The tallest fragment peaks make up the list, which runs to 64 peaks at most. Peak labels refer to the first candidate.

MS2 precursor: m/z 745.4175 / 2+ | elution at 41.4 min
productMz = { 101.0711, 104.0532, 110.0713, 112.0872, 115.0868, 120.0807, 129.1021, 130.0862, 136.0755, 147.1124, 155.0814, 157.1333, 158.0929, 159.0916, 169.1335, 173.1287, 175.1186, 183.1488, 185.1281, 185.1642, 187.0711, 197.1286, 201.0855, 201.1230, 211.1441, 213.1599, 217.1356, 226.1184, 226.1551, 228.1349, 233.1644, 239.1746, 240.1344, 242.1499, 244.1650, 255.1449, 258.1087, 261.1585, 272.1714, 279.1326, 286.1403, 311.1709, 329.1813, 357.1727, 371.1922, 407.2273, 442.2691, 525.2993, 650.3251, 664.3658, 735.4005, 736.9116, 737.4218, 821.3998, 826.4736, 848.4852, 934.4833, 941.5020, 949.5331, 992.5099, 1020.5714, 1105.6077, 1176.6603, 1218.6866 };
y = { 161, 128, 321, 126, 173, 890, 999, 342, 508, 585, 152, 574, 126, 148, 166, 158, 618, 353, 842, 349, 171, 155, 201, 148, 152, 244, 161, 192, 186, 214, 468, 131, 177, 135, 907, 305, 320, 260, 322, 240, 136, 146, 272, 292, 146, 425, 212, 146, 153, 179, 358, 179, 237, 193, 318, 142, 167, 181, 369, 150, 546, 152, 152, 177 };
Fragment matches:
| m/z | ion |
|---|---|
| 147.1124 | y1 |
| 244.1650 | y2 |
| 407.2273 | y3 |
| 664.3658 | y6 |
| 735.4005 | y7 |
| 848.4852 | y8 |
| 949.5331 | y9 |
| 1020.5714 | y10 |
| 1176.6603 | y12 |
| 185.1281 | b2 |
| 371.1922 | b4 |
| 129.1021 | y1-H2O |
| 130.0862 | y1-NH3 |
| 226.1551 | y2-H2O |
| 737.4218 | b8-H2O |
| 157.1333 | a2 |
| 228.1349 | GVA internal |
| 258.1087 | AEG internal |
| 286.1403 | EGV internal |
| 329.1813 | GVAT internal |
| 136.0755 | immonium Y |
Proposed peptide: IAEGVATLAASVYPK
P(correct): 0.99
Modified residues: none
Elemental formula: C68H112N16O21

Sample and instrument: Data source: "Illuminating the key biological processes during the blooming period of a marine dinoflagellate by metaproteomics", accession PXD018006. Taxonomy: Prorocentrum donghaiense. Conditions of this sample: material: cells (field phytoplankton); setting: coastal sea, dinoflagellate bloom area; extract: tryptic peptides, high-pH reversed-phase fraction. The proteins were cleaved with trypsin. Precursors were fragmented using HCD; instrument: Q Exactive HF.